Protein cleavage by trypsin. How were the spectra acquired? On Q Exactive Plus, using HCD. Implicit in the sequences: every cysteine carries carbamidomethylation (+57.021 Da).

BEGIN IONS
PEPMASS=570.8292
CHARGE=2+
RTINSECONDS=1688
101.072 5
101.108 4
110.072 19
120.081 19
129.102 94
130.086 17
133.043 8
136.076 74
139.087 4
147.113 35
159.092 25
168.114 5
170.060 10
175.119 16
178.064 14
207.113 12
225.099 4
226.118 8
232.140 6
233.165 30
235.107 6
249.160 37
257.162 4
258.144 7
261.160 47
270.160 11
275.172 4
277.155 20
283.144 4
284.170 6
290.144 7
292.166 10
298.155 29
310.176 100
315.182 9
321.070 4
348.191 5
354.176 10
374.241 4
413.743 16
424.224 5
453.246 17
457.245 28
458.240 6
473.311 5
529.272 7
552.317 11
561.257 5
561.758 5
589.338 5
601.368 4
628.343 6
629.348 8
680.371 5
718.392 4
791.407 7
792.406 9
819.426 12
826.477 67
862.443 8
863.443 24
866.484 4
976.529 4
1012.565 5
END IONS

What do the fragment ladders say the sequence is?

The 2+ precursor ion, m/z 570.8292, has neutral mass 1139.644 Da.

The y series is read from the C-terminus and starts from water plus a proton (19.018):
y1 147.113: +128.095 = K
y2 275.172: +128.059 = Q
y3 374.241: +99.069 = V
y4 473.311: +99.070 = V
y5 601.368: +128.057 = Q
y7 826.477: +225.109 = a mass that would fit P + Q
y8 1012.565: +186.088 = W
What is left from the last y ion to MH+: 128.09 = K

Starting from a proton (1.007), the b series reads from the N-terminus:
b2 315.182: +314.175 = a mass that would fit K + W
b? 866.484: +551.302 = an open gap
From the last b ion to the whole peptide (MH+, less water): 256.16 = a mass that would fit K + Q

Putting the steps together: KW[225.109 Da]QVVQK. This is not a full sequence.

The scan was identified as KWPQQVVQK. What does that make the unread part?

PQ weighs 225.111, for the gap of 225.109.
Calculated mass 1139.645 Da; observed 1139.644 Da.

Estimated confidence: confident, 99%
Peak annotations:
101.072 → Imm-Q
101.108 → a1
129.102 → y1-H2O
130.086 → y1-NH3
147.113 → y1
159.092 → Imm-W
257.162 → y2-H2O
258.144 → y2-NH3
275.172 → y2
298.155 → b2-NH3
315.182 → b2
354.176 → internal PQQ
374.241 → y3
413.743 → y7^2
453.246 → internal PQQV
473.311 → y4
552.317 → internal PQQVV
601.368 → y5
680.371 → internal PQQVVQ
826.477 → y7
866.484 → b7
976.529 → b8-H2O
1012.565 → y8